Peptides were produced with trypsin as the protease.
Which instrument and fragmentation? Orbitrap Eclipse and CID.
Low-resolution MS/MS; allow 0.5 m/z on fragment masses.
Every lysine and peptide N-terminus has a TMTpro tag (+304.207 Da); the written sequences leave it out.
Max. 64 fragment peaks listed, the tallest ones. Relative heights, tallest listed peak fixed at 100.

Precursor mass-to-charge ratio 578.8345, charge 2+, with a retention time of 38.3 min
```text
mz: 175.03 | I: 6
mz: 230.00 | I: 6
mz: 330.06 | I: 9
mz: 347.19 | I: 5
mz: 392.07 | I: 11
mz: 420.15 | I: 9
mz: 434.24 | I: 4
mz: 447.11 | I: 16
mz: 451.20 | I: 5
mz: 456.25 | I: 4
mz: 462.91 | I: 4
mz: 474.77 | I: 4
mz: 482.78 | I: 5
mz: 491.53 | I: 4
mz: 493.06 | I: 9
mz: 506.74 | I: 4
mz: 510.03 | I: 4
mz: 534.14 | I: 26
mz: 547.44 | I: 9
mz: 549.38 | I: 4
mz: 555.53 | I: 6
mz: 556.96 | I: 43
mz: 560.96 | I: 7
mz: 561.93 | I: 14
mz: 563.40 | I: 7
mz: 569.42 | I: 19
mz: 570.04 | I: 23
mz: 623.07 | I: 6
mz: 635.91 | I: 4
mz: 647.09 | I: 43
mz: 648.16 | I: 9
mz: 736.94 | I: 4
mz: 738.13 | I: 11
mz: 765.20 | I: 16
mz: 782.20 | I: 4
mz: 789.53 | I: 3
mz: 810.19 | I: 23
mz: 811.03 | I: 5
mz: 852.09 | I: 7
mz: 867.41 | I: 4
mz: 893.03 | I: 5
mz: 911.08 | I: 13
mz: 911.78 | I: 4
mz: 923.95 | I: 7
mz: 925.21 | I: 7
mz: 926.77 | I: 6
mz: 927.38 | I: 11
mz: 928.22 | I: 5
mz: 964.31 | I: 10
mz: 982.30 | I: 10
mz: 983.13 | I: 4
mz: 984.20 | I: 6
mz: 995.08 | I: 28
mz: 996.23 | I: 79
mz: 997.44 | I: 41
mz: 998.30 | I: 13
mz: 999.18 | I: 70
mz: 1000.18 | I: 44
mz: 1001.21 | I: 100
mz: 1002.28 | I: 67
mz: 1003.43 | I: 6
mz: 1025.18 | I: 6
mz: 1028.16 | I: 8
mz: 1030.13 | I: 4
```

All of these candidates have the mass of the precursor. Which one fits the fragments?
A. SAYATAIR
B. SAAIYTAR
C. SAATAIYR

B - SAAIYTAR.

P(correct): 99%
Marked peaks:
y1 175.03
y4 510.03
y5 623.07
y7 765.20
b1 392.07
b3 534.14
b4 647.09
b5 810.19
b7 982.30
y3-NH3 330.06
y4-NH3 493.06
b7-H2O 964.31
precursor-H2O^2+ 569.42
b4 isotope 648.16
b5 isotope 811.03
b7 isotope 983.13